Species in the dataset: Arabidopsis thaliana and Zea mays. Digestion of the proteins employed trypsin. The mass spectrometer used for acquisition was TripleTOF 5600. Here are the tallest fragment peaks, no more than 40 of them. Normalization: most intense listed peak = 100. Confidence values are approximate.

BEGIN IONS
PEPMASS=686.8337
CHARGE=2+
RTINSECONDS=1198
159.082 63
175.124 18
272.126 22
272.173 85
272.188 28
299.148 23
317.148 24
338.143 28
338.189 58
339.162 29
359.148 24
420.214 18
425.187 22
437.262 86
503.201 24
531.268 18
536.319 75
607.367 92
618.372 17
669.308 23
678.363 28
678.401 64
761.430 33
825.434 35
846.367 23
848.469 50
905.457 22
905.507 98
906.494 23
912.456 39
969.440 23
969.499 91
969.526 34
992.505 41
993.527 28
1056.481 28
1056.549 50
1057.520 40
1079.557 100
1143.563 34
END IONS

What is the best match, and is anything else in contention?
- TGASSGSM[Oxidation]AAVVYR, 0.99

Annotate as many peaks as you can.
b2: 159.082
y1: 175.124
b4-18: 299.148
b4: 317.148
y2: 338.189
y3-17: 420.214
y3: 437.262
y4: 536.319
y5: 607.367
y6: 678.401
y7: 825.434
y8-64: 848.469
y9-64: 905.507
y8: 912.456
y9: 969.499
y10: 1056.481
y11-64: 1079.557
y11: 1143.563

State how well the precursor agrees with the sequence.
Since the calculated m/z is 686.8299, the error works out to +5.5 ppm.

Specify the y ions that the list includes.
y1, y2, y3, y4, y5, y6, y7, y8, y9, y10 and y11.